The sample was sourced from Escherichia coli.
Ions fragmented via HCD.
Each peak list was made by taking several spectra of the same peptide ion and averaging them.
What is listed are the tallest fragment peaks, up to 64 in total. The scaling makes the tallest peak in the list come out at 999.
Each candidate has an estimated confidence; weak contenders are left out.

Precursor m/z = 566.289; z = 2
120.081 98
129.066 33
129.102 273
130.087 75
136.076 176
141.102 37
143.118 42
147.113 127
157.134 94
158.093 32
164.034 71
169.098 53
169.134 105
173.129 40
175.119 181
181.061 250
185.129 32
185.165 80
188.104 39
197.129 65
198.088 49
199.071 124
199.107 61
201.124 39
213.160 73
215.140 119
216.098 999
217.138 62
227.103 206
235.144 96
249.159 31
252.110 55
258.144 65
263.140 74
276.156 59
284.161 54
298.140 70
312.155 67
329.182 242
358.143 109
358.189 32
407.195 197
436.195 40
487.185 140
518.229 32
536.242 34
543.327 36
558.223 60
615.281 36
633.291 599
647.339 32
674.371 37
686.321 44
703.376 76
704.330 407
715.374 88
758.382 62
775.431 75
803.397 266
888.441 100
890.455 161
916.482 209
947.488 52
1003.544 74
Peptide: SQLVAPEMEK
Confidence: confident, 99%
Modified residues: none; Formula: C48H82N12O17S; Calculated mass: 1130.5642 Da; Matched intensity: 64%; From protein: 7alpha-hydroxysteroid dehydrogenase (hdhA, P0AET8); Location: 126-135; Organism: Escherichia coli
Ion assignments:
147.113 → y_1
276.156 → y_2
407.195 → y_3
536.242 → y_4
633.291 → y_5
704.330 → y_6
803.397 → y_7
916.482 → y_8
216.098 → b_2
329.182 → b_3
129.102 → y_1-H2O
130.087 → y_1-NH3
258.144 → y_2-H2O
518.229 → y_4-H2O
615.281 → y_5-H2O
686.321 → y_6-H2O
198.088 → b_2-H2O
199.071 → b_2-NH3
312.155 → b_3-NH3
188.104 → a_2
141.102 → AP-CO internal
169.098 → AP internal
185.165 → LV-CO internal
199.107 → PE-CO internal
213.160 → LV internal
227.103 → PE internal
298.140 → APE internal
358.143 → PEM internal
487.185 → PEME internal